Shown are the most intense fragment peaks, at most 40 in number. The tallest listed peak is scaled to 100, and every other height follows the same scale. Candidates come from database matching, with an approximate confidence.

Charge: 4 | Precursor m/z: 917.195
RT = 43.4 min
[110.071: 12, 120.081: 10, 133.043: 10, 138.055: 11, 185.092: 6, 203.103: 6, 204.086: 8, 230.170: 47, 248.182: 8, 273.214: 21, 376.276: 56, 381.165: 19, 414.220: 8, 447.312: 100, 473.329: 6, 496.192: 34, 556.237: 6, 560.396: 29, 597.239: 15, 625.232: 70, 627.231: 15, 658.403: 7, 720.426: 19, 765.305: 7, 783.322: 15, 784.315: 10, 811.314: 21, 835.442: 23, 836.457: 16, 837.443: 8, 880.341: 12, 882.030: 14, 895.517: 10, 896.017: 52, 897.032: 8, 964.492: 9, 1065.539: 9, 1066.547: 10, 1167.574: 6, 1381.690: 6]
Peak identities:
  376.276 y1
  447.312 y2
  560.396 y3
  720.426 y4
  835.442 y5
  964.492 y6
  1065.539 y7
  381.165 b1
  496.192 b2
  625.232 b3
  811.314 b4
  880.341 b5-H2O
  597.239 a3
  783.322 a4
  185.092 internal-TT-H2O
  203.103 internal-TT
  133.043 C(cam) immonium
  230.170 whole tag
  1066.547 y7 iso1
Likeliest peptide: (tmt)-C(triox)DEWSVNSVGK(tmt)IEC(cam)VSAETTEDC(cam)IAK(tmt) [possible]
Precursor neutral mass: 3664.751 Da

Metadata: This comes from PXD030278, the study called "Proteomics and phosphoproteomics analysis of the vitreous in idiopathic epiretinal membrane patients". The sample comes from Homo sapiens. Digestion enzyme: trypsin. Instrument used: Orbitrap Exploris 480. Fragmentation used: HCD.